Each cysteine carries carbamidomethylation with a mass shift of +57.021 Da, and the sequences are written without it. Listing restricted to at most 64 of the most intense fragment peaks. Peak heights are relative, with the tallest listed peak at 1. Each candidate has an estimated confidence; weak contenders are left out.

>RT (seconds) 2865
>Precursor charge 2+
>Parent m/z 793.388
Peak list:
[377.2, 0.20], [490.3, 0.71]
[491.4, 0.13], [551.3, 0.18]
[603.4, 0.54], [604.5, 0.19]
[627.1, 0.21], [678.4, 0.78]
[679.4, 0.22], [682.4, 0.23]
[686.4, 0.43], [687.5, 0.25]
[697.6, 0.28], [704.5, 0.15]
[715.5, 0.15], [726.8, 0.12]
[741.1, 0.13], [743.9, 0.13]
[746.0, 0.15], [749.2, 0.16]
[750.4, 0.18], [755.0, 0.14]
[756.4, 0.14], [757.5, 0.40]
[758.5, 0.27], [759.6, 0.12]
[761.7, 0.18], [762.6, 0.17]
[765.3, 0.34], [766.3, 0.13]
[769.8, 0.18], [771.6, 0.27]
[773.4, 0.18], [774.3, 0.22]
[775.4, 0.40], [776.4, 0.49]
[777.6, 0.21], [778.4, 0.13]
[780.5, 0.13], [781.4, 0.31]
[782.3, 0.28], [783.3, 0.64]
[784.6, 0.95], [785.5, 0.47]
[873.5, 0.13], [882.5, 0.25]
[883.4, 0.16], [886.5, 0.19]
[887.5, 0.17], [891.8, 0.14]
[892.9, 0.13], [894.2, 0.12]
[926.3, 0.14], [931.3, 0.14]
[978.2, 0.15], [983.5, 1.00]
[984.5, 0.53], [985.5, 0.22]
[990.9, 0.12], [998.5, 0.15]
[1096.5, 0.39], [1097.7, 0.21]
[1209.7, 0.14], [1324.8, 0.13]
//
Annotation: 551.3 is y5+, 682.4 is y6+, 783.3 is y7+, 882.5 is y8+, 983.5 is y9+, 1096.5 is y10+, 490.3 is b4+, 603.4 is b5+, 704.5 is b6+, 1324.8 is b12+, 686.4 is b6-H2O+, 886.5 is b8-H2O+, 377.2 is b3+ or y3+, 1209.7 is y11+ or b11+, 784.6 is prec-H2O++, 491.4 is b4+ isotope, 604.5 is b5+ isotope, 883.4 is y8+ isotope, 984.5 is y9+ isotope, 1097.7 is y10+ isotope
Shortlist:
1. [Gln->pyro-Glu]-QHQLITVTMSSDSR	very strong
Mods: cyclisation to pyroglutamate on the N-terminus
Chemical formula: C65H108N20O24S
Matched intensity: 44%
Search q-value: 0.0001
Protein: Ac1164 (Pdhx, Q7TQ85)
Location: 501-514
Taxon: Rattus norvegicus
Observed mass: 1584.761 Da
Order not shown by the fragments: Q1-L4, S10-D12, S13-R14

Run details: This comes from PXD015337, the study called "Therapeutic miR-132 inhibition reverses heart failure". Source organism: Rattus norvegicus. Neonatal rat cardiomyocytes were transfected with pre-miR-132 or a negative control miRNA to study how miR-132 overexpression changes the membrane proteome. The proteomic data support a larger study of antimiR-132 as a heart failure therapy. Sample details: material: neonatal rat cardiomyocytes, membrane protein fraction. Protease: trypsin. Measurements were performed with Orbitrap Fusion Lumos as the instrument. Fragment m/z values are accurate only to about 0.5.